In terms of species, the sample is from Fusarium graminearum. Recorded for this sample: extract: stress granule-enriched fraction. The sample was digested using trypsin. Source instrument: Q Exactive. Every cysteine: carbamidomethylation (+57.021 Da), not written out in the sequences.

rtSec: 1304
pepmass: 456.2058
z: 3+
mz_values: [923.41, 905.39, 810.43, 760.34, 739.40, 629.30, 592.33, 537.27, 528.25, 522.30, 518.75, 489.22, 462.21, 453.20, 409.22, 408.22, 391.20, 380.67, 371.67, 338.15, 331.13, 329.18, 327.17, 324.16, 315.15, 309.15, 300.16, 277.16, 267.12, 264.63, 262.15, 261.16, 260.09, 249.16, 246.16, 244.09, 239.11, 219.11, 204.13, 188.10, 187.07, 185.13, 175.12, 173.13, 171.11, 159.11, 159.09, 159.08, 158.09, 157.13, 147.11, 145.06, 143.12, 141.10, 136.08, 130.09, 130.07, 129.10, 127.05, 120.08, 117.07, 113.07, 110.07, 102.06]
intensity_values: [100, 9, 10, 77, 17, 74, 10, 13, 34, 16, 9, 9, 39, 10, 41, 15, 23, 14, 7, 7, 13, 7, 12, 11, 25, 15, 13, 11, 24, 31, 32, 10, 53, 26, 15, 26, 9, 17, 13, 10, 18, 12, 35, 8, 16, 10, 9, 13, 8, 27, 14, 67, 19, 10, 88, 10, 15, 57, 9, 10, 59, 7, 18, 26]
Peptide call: SGDAIYMTHESR (confident, 99%)
Monoisotopic mass: 1365.5983 Da
Precursor mass error: -2.0 ppm
Annotation:
  175.12 y1
  262.15 y2
  391.20 y3
  528.25 y4
  264.63 y4++
  629.30 y5
  315.15 y5++
  760.34 y6
  380.67 y6++
  923.41 y7
  462.21 y7++
  518.75 y8++
  145.06 b2
  260.09 b3
  331.13 b4
  158.09 y1-NH3
  371.67 y6-H2O++
  453.20 y7-H2O++
  127.05 b2-H2O
  117.07 a2
  157.13 int. AI-CO
  159.08 int. DA-CO
  185.13 int. AI
  187.07 int. DA
  239.11 int. TH
  244.09 int. GDA
  249.16 int. IY-CO
  277.16 int. IY
  300.16 int. DAI
  102.06 Imm-E
  110.07 Imm-H
  136.08 Imm-Y